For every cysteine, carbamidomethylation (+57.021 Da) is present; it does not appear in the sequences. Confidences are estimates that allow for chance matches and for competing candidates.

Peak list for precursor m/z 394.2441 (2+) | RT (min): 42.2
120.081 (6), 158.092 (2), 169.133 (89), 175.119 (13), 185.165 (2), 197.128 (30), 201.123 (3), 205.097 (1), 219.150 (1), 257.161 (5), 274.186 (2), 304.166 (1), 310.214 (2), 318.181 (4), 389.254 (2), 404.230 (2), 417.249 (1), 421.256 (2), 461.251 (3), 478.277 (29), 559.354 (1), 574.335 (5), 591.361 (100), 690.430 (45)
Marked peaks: 175.119 [y1 +R] | 274.186 [y2 +V] | 421.256 [y3 +F] | 478.277 [y4 +G] | 591.361 [y5 +L] | 690.430 [y6 +V] | 197.128 [b2 +PV] | 310.214 [b3 +L] | 158.092 [y1-17] | 257.161 [y2-17] | 404.230 [y3-17] | 461.251 [y4-17] | 574.335 [y5-17] | 169.133 [a2] | 205.097 [internal GF] | 304.166 [internal GFV] | 318.181 [internal LGF] | 417.249 [internal VLGF] | 120.081 [immonium F]
Peptide call: PVLGFVR
Assignment confidence: 99%
Formula: C38H62N10O8; Calculated monoisotopic mass: 786.4752 Da; Mass error: -2.0 ppm; Bond coverage: 6 of 6; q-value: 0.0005; Precursor neutral mass: 786.474 Da

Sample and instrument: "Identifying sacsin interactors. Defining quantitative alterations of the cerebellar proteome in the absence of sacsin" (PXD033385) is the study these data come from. Organisms in this study: Homo sapiens and Mus musculus. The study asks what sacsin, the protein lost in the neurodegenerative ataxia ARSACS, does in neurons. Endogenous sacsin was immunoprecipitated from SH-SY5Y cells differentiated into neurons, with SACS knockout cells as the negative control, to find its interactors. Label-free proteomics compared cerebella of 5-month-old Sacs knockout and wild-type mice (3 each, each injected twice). Sample details: strain: C57BL/6; material: cerebellum; genotype: Sacs knockout; extract: whole tissue lysate (8 M urea); method: Orbitrap Exploris 480. The digest was prepared with trypsin. Precursor fragmentation: HCD.